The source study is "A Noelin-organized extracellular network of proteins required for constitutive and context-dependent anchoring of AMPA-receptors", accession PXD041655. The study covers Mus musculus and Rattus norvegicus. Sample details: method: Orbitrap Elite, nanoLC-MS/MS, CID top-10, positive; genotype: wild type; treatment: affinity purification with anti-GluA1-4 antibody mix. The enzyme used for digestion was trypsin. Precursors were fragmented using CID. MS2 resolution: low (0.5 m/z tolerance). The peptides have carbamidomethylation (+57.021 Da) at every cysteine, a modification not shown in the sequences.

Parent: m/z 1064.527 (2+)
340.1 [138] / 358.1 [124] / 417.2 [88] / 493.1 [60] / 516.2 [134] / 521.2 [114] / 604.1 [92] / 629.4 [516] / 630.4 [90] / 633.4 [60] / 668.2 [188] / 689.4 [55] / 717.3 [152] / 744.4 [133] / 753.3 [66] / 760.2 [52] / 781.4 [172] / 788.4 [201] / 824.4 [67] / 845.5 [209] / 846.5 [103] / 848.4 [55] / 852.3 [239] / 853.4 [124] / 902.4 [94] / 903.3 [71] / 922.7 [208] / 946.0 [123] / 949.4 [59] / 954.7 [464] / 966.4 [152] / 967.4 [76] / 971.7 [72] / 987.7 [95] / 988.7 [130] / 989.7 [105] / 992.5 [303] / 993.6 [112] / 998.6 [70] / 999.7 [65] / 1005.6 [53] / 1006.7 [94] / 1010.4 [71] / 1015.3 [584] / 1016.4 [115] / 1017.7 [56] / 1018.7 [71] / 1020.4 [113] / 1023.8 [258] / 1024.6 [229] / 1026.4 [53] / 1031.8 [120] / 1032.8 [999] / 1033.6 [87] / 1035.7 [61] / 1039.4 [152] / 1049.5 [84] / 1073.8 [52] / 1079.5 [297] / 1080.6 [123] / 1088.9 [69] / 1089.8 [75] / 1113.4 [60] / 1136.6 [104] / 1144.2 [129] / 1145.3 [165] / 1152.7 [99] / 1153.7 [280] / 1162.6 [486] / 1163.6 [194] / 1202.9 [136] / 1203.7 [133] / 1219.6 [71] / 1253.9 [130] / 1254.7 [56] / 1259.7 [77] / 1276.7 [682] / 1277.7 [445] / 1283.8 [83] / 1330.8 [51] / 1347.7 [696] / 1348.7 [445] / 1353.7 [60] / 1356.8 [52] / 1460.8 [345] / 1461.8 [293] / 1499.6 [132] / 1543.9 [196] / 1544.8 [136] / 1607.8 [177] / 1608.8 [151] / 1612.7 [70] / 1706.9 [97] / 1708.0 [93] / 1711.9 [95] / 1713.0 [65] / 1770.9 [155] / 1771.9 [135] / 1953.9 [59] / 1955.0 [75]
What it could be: {"GYHYM(ox)LANLGFTDIVLER": "99%"}
Mods: oxidation on M5
Formula: C97H146N24O28S
Calculated mass: 2127.0459 Da
Share of listed intensity explained: 57%
Cleavages seen: 15 of 17
Source protein: Glutamate receptor 3 (Gria3, Q9Z2W9)
Residues: 236-253
Species: Mus musculus
Precursor neutral mass: 2127.039 Da
Residues the ladder does not order: G1-Y2, L16-E17
Fragment assignments: y3 417.2; y4 516.2; y5 629.4; y6 744.4; y7 845.5; y8 992.5; y9 1049.5; y10 1162.6; y11 1276.7; y12 1347.7; y13 1460.8; y14 1607.8; y15 1770.9; y16^2 954.7; b3 358.1; b4 521.2; b5 668.2; b6 781.4; b7 852.3; b8 966.4; b9 1079.5; b10 1136.6; b13 1499.6; b14 1612.7; b15 1711.9; b17 1953.9; y11-NH3 1259.7; y12-NH3 1330.8; b3-H2O 340.1; b8-NH3 949.4; a4 493.1; a6 753.3; a7 824.4; y5 M+1 630.4; y7 M+1 846.5; b7 M+1 853.4; b8 M+1 967.4; y8 M+1 993.6; b9 M+1 1080.6; y10 M+1 1163.6; y11 M+1 1277.7; y12 M+1 1348.7; y13 M+1 1461.8; y14 M+1 1608.8; b15 M+1 1713.0; y15 M+1 1771.9; b17 M+1 1955.0